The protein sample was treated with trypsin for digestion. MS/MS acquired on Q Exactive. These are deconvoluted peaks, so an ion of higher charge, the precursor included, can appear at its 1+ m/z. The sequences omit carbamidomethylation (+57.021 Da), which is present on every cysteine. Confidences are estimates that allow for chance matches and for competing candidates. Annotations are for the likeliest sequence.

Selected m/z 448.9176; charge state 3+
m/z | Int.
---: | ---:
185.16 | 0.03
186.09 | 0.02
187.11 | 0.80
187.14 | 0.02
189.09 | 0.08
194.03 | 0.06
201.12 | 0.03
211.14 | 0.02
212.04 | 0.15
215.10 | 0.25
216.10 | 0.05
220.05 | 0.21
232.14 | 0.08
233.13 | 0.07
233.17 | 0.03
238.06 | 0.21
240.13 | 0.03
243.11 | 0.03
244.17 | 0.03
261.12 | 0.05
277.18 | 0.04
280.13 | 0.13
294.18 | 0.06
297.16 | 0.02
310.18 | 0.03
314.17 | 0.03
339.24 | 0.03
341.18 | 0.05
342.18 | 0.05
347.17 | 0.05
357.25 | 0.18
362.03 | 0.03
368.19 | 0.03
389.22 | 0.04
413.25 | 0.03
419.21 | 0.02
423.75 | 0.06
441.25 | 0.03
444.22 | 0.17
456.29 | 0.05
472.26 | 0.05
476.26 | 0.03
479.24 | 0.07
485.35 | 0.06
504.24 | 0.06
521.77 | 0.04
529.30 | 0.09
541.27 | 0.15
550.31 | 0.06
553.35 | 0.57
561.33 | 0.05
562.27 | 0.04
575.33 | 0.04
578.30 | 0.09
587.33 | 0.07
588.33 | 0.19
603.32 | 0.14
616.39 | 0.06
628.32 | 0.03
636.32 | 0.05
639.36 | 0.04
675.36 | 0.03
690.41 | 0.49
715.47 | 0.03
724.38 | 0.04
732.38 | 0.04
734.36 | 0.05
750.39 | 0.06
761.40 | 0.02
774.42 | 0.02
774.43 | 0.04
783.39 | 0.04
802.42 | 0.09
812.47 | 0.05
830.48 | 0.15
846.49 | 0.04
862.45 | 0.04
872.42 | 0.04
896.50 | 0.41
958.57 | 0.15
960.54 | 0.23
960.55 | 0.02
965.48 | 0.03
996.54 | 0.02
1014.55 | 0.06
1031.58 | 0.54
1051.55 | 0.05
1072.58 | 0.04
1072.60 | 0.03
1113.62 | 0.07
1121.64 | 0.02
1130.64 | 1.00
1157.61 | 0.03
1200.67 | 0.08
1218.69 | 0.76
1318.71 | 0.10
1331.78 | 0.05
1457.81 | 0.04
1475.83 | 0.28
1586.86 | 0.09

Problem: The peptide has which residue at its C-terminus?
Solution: Residue: arginine (R).

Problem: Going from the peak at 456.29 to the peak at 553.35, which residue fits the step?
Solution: Observed difference: 97.06. Matching residue: proline (P). Residue mass: 97.05.

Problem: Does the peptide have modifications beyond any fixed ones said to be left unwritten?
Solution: No reportable modification.

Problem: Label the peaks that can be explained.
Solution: 456.29 [y4], 553.35 [y5], 277.18 [y5 2+], 690.41 [y6], 846.49 [y8], 423.75 [y8 2+], 960.54 [y9], 1031.58 [y10], 1130.64 [y11], 215.10 [b2], 314.17 [b3], 472.26 [y9-NH3 2+], 1014.55 [y10-NH3], 1113.62 [y11-NH3], 872.42 [b9-NH3], 187.11 [a2], 186.09 [AN internal], 243.11 [ANG internal], 342.18 [VANG internal]

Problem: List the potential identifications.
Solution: DVVANGVHPPAIR - near certain, 99%

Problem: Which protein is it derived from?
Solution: Arginine--tRNA ligase, cytoplasmic (NEMVEDRAFT_v1g229489, A7S644), residues 105 to 117.